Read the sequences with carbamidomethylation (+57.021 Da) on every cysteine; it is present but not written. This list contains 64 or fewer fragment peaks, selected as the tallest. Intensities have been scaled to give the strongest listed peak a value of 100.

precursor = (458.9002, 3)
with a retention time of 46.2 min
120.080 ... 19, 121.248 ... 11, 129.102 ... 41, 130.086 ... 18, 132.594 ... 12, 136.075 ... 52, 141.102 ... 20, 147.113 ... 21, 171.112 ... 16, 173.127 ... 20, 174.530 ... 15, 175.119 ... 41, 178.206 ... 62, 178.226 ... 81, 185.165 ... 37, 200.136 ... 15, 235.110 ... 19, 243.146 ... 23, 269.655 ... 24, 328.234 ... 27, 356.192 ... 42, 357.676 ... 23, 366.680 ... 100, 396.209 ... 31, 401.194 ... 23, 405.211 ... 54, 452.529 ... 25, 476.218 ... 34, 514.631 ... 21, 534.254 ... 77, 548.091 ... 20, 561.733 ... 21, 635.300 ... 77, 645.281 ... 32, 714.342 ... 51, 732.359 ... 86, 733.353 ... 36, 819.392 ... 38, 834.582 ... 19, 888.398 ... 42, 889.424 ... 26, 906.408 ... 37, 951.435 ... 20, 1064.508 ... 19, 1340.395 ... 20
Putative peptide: (ac)-AK(gg)ISSPTETER
Chance of being right: 0.99
Alternatives: none close
PTMs: acetylation on the N-terminus and a diglycine remnant of ubiquitin on K2; Elemental formula: C56H95N17O23; Monoisotopic mass: 1373.6787 Da; Share of listed intensity explained: 46%; Cleavages seen: 8 of 10; Protein: Protein S100-A11 (S100A11, P31949); Protein's organism: Homo sapiens; Neutral mass: 1373.679 Da; Stretches of unproven order: A1-K2, T9-E10
Fragment annotation: {"175.119": "y(1)", "269.655": "b(4)-H2O++", "356.192": "b(2)", "357.676": "y(6)-H2O++", "366.680": "y(6)++", "401.194": "y(7)-H2O++", "405.211": "y(3)", "534.254": "y(4)", "635.300": "y(5)", "714.342": "y(6)-H2O", "732.359": "y(6)", "819.392": "y(7)", "888.398": "y(8)-H2O", "906.408": "y(8)"}

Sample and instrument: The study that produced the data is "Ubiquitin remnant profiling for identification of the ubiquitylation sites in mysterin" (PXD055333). The sample was taken from Homo sapiens. Sample conditions: strain: HEK293T; material: cells; extract: K-ε-GG ubiquitin remnant peptide enrichment. The peptides come from proteins digested with trypsin. Setup: Orbitrap Fusion Lumos, HCD.